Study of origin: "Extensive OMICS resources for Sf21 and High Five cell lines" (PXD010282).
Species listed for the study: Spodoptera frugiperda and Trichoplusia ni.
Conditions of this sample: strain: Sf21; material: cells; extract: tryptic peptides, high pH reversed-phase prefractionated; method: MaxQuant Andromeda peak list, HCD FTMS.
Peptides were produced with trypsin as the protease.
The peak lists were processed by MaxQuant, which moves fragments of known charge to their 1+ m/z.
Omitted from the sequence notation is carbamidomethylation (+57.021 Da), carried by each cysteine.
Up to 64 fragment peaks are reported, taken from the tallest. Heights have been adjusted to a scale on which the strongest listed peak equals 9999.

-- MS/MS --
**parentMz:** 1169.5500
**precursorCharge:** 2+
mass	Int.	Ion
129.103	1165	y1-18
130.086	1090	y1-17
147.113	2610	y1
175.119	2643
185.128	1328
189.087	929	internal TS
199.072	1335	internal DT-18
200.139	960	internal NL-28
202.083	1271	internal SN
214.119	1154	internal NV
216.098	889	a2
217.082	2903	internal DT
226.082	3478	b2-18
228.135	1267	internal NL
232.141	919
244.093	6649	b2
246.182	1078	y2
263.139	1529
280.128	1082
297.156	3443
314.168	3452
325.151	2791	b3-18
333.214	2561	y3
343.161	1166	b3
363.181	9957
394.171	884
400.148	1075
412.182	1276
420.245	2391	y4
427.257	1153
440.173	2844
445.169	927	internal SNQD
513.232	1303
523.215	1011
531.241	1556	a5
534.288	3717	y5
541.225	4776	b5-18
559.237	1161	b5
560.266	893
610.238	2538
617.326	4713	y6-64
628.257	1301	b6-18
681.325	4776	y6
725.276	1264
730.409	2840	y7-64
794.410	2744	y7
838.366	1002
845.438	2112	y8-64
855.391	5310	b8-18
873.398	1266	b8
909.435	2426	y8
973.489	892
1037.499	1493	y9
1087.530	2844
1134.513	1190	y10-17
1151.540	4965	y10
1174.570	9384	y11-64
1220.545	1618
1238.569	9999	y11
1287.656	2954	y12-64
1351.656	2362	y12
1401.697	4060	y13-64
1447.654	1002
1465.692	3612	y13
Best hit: ENVDTSNLNISNQDIM(ox)NSSVK (confident, 99%)
PTMs: oxidation on M16
Elemental formula: C93H156N28O40S
Mass error: +4.3 ppm
Share of listed intensity explained: 72%
Bond coverage: 16 of 20
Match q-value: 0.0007
Neutral mass: 2337.085 Da
Order taken from the database: E1-N2, D4-T5, S6-L8